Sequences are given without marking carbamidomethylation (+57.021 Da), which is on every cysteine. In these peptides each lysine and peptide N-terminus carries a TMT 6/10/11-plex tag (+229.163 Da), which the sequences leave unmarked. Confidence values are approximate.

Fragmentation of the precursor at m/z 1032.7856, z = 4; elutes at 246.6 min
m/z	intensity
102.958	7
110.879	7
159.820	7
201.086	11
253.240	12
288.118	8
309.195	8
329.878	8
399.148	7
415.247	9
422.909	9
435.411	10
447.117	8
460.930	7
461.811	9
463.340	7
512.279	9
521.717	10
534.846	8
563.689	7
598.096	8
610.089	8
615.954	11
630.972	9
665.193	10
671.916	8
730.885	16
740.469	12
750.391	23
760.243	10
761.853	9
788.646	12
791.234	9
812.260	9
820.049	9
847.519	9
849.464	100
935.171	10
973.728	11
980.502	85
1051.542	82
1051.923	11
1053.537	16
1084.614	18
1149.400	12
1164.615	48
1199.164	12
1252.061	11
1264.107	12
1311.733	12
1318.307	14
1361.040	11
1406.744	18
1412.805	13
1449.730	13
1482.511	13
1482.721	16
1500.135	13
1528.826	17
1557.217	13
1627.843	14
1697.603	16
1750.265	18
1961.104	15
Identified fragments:
740.469: y4+
1084.614: y7+ +CAI
1311.733: y9+ +NL
1412.805: y10+ +T
1482.721: y24++
750.391: b5+
849.464: b6+ +V
980.502: b7+ +M
1051.542: b8+ +A
1164.615: b9+ +L
288.118: int(EAS)
Top candidate: FQSSAVMALQEASEAYLVGLFEDTNLCAIHAKR (prob. 90%)
PTMs: only the fixed ones; Chemical formula: C177[13C]8H293N45[15N]2O55S2; Calculated monoisotopic mass: 4127.1226 Da; Precursor error: -2.2 ppm; Share of listed intensity explained: 42%; Observed mass: 4127.113 Da; Order taken from the database: F1-A5, Q10-D23, N25-L26, C27-I29, H30-R33

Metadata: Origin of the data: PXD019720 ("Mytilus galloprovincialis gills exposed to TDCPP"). This one is from Mytilus galloprovincialis. The sample: run type: fraction series; material: gills; mixed conditions: control, solvent control (acetone) and TDCPP 10 µg/L at 7 and 28 days; extract: high pH reversed-phase peptide fraction; fraction: fraction 7. Proteolysis was carried out with trypsin. The instrument in this experiment was LTQ Orbitrap Elite.